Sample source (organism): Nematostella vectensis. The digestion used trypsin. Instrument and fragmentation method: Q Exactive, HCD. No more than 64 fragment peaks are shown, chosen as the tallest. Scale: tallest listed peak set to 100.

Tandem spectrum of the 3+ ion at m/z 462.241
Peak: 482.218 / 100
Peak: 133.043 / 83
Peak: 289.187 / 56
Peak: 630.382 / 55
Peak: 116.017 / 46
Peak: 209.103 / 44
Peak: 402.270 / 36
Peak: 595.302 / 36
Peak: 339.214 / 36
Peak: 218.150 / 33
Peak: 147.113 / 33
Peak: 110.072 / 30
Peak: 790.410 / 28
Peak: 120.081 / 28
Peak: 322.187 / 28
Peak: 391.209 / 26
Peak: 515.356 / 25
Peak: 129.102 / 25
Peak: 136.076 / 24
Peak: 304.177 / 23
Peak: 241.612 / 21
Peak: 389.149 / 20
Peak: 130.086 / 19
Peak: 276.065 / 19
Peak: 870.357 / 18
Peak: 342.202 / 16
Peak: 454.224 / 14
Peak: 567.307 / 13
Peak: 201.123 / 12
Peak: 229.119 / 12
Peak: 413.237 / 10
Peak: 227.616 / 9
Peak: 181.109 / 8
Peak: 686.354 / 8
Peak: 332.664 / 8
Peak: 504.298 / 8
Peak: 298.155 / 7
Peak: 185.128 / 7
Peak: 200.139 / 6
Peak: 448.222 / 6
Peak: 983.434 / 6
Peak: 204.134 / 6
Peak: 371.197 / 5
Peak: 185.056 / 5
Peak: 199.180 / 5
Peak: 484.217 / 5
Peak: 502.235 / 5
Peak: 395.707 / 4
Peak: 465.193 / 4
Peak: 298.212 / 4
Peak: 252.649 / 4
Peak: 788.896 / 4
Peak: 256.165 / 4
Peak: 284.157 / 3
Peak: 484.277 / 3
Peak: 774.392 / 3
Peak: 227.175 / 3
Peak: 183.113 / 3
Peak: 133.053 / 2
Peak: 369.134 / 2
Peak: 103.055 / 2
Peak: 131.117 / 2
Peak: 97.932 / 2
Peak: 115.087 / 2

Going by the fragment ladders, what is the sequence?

Converting the precursor at m/z 462.241 (3+) to neutral mass gives 1383.701 Da.

The y series is read from the C-terminus and starts from water plus a proton (19.018):
y1 147.113: +128.095 = K
y2 218.150: +71.037 = A
y3 289.187: +71.037 = A
y4 402.270: +113.083 = L/I
y5 515.356: +113.086 = L/I
y6 630.382: +115.026 = D
y7 790.410: +160.028 = C(+57.02)
Taking the last y ion from MH+ leaves 594.30 = a gap that this step does not resolve

Start at 1.007 (a proton) and follow the b series from the N-terminus:
b2 209.103: +208.096 = perhaps A + H (order unknown)
b3 322.187: +113.084 = L/I
b4 482.218: +160.031 = C(+57.02)
b5 595.302: +113.084 = L/I
b7 870.357: +275.055 = perhaps C(+57.02) + D (order unknown)
b8 983.434: +113.077 = L/I

Partial sequence: {208.096}LC[Carbamidomethyl]LC[Carbamidomethyl]DLLAAK. Any L could be I.

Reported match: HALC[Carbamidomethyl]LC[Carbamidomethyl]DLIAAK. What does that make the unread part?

HA weighs 208.096, for the gap of 208.096.
Its calculated mass is 1383.700 Da, and the precursor gives 1383.701.

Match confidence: confident
Fragment matches: 482.218 = b4 | 133.043 = C(cam) immonium | 289.187 = y3 | 630.382 = y6 | 209.103 = b2 | 402.270 = y4 | 595.302 = b5 | 218.150 = y2 | 147.113 = y1 | 110.072 = H immonium | 790.410 = y7 | 322.187 = b3 | 515.356 = y5 | 129.102 = y1-H2O | 304.177 = b3-H2O | 241.612 = b4^2 | 389.149 = int. LC[Carbamidomethyl]D | 130.086 = y1-NH3 | 276.065 = int. C[Carbamidomethyl]D | 870.357 = b7 | 342.202 = int. DLI | 454.224 = a4 | 567.307 = a5 | 201.123 = y2-NH3 | 229.119 = int. DL | 413.237 = int. DLIA | 181.109 = a2 | 298.155 = b5^2 | 185.128 = int. AL | 200.139 = y2-H2O | 983.434 = b8 | 199.180 = int. LI-CO | 502.235 = int. LC[Carbamidomethyl]DL | 395.707 = y7^2 | 298.212 = int. LIA | 256.165 = int. IAA | 227.175 = int. LI